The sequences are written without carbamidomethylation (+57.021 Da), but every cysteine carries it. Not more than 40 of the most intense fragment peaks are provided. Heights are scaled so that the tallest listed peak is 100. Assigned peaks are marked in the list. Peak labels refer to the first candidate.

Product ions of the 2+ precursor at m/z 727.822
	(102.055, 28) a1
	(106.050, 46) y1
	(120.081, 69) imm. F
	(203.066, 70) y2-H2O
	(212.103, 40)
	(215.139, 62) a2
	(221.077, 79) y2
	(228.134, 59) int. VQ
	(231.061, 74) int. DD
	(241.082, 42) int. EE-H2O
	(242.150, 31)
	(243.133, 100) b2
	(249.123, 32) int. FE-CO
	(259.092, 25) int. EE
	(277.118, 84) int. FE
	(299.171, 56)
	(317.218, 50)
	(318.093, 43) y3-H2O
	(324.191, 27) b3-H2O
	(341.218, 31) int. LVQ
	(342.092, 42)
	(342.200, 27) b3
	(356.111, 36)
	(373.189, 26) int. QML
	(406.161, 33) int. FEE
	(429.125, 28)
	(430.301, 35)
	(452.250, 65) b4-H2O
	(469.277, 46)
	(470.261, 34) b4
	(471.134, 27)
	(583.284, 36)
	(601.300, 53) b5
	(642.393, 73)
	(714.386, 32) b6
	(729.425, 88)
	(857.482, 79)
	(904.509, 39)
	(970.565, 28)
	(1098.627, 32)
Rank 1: ELVQMLFEEDDS (99%)
Modified residues: none | Formula: C62H95N13O25S | Calculated mass: 1453.6283 Da | Intensity explained: 60% | Bond coverage: 7 of 11 | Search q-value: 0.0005 | Protein match: Thioredoxin domain-containing protein 17 (PSYICH_LOCUS2595, A0A9P0CLM7) | Observed mass: 1453.629 Da | Residues the ladder does not order: E1-L2, F7-D10

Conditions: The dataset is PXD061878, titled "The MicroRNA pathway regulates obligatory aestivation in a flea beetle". The sample comes from Psylliodes chrysocephalus. Sample details: material: whole body, adult females (pool of 4). The protein sample was treated with trypsin for digestion. For these measurements the instrument was Q Exactive and fragmentation was done by HCD.